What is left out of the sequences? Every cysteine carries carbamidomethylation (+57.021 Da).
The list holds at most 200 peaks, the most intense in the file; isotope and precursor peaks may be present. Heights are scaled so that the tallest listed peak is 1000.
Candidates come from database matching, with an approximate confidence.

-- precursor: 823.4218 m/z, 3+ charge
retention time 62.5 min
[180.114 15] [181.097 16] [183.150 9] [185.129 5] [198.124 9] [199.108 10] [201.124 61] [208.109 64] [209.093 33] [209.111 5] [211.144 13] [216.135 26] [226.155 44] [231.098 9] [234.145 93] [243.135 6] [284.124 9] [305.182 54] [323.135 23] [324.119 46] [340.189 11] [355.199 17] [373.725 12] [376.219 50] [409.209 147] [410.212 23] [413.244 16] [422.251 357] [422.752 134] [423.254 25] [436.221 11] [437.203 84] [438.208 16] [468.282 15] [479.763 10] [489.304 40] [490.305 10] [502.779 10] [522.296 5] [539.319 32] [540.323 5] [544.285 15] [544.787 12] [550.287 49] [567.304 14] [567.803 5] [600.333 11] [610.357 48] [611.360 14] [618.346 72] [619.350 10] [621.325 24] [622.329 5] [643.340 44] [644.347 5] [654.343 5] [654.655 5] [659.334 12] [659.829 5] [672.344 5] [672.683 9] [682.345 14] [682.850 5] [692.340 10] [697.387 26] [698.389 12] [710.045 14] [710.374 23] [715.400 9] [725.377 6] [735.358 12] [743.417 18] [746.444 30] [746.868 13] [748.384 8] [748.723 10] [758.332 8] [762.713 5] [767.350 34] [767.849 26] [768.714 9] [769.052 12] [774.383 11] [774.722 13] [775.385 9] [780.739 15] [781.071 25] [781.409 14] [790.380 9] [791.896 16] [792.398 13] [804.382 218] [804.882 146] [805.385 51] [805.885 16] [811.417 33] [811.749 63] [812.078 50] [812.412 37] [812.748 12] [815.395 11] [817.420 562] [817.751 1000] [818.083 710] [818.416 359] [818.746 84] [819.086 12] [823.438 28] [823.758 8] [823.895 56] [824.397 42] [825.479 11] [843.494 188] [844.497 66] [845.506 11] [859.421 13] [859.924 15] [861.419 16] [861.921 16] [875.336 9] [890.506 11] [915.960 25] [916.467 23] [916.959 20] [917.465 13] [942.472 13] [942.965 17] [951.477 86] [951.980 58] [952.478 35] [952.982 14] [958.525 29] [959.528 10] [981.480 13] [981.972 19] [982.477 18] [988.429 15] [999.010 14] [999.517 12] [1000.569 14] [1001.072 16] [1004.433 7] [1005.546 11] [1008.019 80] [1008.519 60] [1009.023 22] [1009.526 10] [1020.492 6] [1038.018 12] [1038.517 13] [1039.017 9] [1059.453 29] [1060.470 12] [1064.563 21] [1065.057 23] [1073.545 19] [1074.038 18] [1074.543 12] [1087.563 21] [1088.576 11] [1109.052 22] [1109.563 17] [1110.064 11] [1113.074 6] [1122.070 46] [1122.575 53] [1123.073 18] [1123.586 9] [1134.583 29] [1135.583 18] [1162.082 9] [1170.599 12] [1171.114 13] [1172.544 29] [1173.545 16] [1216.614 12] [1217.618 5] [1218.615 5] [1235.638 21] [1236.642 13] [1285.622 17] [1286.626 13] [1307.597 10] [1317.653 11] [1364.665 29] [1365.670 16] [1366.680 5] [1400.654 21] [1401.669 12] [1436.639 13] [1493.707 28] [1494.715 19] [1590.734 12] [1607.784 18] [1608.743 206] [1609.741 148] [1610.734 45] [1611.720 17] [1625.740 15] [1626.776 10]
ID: QPDILALRDETEEDPKELAASK (99%)
Chemical formula: C105H174N28O40; Monoisotopic mass: 2467.2442 Da; Mass error: -0.3 ppm; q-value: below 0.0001; Organism: Paracoccus denitrificans; Precursor neutral mass: 2467.244 Da
Marked peaks: internal LA 185.129 | a2 198.124 | b2-H2O 208.109 | b2-NH3 209.093 | b2-H2O isotope 209.111 | y2-H2O 216.135 | internal PK 226.155 | internal ET 231.098 | y2 234.145 | internal EL 243.135 | y3 305.182 | b3-H2O 323.135 | b3-NH3 324.119 | internal PKE 355.199 | y7++ 373.725 | y4 376.219 | y8-H2O++ 413.244 | y8++ 422.251 | y8++ isotope 422.752 | y8++ 2nd isotope 423.254 | b4-H2O 436.221 | b4-NH3 437.203 | b4-NH3 isotope 438.208 | internal PKEL 468.282 | y9++ 479.763 | y5 489.304 | y5 isotope 490.305 | b9-H2O++ 502.779 | internal PKELA 539.319 | internal PKELA isotope 540.323 | y10++ 544.285 | y10++ isotope 544.787 | b5-NH3 550.287 | y6-H2O 600.333 | internal PKELAA 610.357 | internal PKELAA isotope 611.360 | y6 618.346 | y6 isotope 619.350 | b6-NH3 621.325 | b6-NH3 isotope 622.329 | y12++ 659.334 | b12-H2O++ 682.345 | b12-H2O++ isotope 682.850 | y19+++ 710.045 | y19+++ isotope 710.374 | y7 746.444 | b13-H2O++ 746.868 | y20+++ 748.384 | y20+++ isotope 748.723 | y21+++ 780.739 | y21+++ isotope 781.071 | y21+++ 2nd isotope 781.409 | b14-H2O++ 804.382 | b14-H2O++ isotope 804.882 | b14-H2O++ 2nd isotope 805.385 | b14-H2O++ 3rd isotope 805.885 | prec-H2O+++ 817.420 | prec-NH3+++ 817.751 | prec-NH3+++ isotope 818.083 | prec-NH3+++ 2nd isotope 818.416 | prec-NH3+++ 3rd isotope 818.746 | y8-H2O 825.479 | y8 843.494 | y8 isotope 844.497 | y8 2nd isotope 845.506 | y15++ 859.421 | y15++ isotope 859.924 | b8-NH3 890.506 | y16++ 915.960 | y16++ isotope 916.467 | y17-H2O++ 942.472 | y17-NH3++ 942.965 | y17++ 951.477 | y17++ isotope 951.980 | y17++ 2nd isotope 952.478 | y17++ 3rd isotope 952.982 | y9 958.525 | y9 isotope 959.528 | b17-H2O++ 981.480 | b17-NH3++ 981.972 | b17-NH3++ isotope 982.477 | y18-H2O++ 999.010 | y18-H2O++ isotope 999.517 | b9-NH3 1005.546 | y18++ 1008.019 | y18++ isotope 1008.519 | y18++ 2nd isotope 1009.023 | y18++ 3rd isotope 1009.526 | b18-H2O++ 1038.018 | b18-H2O++ isotope 1038.517 | b18-H2O++ 2nd isotope 1039.017 | y19++ 1064.563 | y19++ isotope 1065.057 | b19-H2O++ 1073.545 | b19-H2O++ isotope 1074.038 | b19-H2O++ 2nd isotope 1074.543 | y10 1087.563 | y10 isotope 1088.576 | b20-H2O++ 1109.052 | y20-H2O++ 1113.074 | y20++ 1122.070 | y20++ isotope 1122.575 | y20++ 2nd isotope 1123.073 | b10-NH3 1134.583 | b10-NH3 isotope 1135.583 | y21-NH3++ 1162.082 | y21++ 1170.599 | y11 1216.614 | y11 isotope 1217.618 | y11 2nd isotope 1218.615 | b11-NH3 1235.638 | b11-NH3 isotope 1236.642 | y12 1317.653 | b12-NH3 1364.665 | b12-NH3 isotope 1365.670 | b12-NH3 2nd isotope 1366.680 | b13-NH3 1493.707 | b13-NH3 isotope 1494.715 | b14-NH3 1608.743 | b14-NH3 isotope 1609.741 | b14-NH3 2nd isotope 1610.734
Looks chimeric with: LPEGTEMVM(+15.99)PGDNLK (2+), giving b2 211.144 | b3 340.189 | y6 643.340 | y7 790.380 | y9 1020.492 | y12 1307.597 | y13 1436.639

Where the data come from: Sampled organism(s): Paracoccus denitrificans PD1222. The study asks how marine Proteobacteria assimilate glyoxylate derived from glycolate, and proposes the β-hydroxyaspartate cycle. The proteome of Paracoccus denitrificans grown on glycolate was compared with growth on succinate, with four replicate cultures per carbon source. Experimental condition: strain: PD1222; material: cells; time: mid-exponential phase; extract: SDS lysate, tryptic peptides (SP3). Protein digestion was performed with trypsin. For these measurements the instrument was Q Exactive.